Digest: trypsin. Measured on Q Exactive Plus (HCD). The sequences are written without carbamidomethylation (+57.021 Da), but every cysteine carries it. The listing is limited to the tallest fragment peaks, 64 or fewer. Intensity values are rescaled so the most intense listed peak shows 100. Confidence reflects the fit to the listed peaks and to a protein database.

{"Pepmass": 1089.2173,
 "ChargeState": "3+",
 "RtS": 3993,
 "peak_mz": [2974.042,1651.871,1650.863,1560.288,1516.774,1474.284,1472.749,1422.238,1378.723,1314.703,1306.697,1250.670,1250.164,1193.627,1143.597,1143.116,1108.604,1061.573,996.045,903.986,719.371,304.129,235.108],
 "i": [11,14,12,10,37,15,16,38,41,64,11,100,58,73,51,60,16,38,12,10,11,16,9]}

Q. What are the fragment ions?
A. {"719.371": "y6", "1108.604": "y9 +YLL", "1650.863": "y15", "903.986": "y16^2 +R", "996.045": "y18^2 +AL", "1061.573": "y19^2 +M", "1143.116": "y20^2 +Y", "1193.627": "y21^2 +T", "1250.164": "y22^2 +L", "1314.703": "y23^2 +E", "1378.723": "y24^2 +Q", "1422.238": "y25^2 +S", "1472.749": "y26^2 +T", "235.108": "b2 +FS", "304.129": "b3-H2O", "1250.670": "y22^2 M+1", "1651.871": "y15 M+1"}

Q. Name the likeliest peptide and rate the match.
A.
  FSSTSQELTYMALRPTGSSIYLLNLETSR (confidence 99%)

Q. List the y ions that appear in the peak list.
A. y6, y9, y15, y16, y18, y19, y20, y21, y22, y23, y24, y25 and y26.

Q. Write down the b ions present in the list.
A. b2.